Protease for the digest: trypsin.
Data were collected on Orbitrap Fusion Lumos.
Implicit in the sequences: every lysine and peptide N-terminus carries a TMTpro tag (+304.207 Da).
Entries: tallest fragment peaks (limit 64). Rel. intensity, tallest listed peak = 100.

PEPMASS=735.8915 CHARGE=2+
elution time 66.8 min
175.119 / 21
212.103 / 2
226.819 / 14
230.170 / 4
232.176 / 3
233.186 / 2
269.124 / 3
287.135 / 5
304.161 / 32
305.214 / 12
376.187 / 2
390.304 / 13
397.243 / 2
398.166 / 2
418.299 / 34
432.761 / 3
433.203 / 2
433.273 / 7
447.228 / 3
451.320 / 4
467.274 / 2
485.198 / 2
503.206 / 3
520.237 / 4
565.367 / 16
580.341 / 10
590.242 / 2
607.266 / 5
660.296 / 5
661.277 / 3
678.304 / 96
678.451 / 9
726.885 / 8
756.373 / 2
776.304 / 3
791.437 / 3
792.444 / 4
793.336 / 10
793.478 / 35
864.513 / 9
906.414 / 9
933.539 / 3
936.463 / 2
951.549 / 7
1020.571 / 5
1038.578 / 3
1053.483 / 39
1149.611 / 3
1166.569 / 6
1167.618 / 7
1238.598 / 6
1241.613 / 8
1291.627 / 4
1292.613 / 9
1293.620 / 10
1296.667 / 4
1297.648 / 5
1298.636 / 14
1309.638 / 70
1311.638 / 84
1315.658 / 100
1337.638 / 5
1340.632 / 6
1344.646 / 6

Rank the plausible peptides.
#1 IFLDASSEER - high

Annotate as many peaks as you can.
175.119 y1, 304.161 y2, 433.203 y3, 520.237 y4, 607.266 y5, 678.304 y6, 793.336 y7, 906.414 y8, 1053.483 y9, 418.299 b1, 565.367 b2, 678.451 b3, 793.478 b4, 864.513 b5, 951.549 b6, 1038.578 b7, 1167.618 b8, 1296.667 b9, 287.135 y2-NH3, 503.206 y4-NH3, 590.242 y5-NH3, 660.296 y6-H2O, 661.277 y6-NH3, 776.304 y7-NH3, 933.539 b6-H2O, 1020.571 b7-H2O, 1149.611 b8-H2O, 390.304 a1, 726.885 precursor-H2O^2+, 376.187 internal-FLD, 305.214 cleaved tag

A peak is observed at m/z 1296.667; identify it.
m/z 1296.667: b9, the first 9 residues (IFLDASSEE), charge 1+.

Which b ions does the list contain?
b1, b2, b3, b4, b5, b6, b7, b8 and b9.

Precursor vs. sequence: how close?
m/z calculated: 735.8916. Resulting error: -0.1 ppm.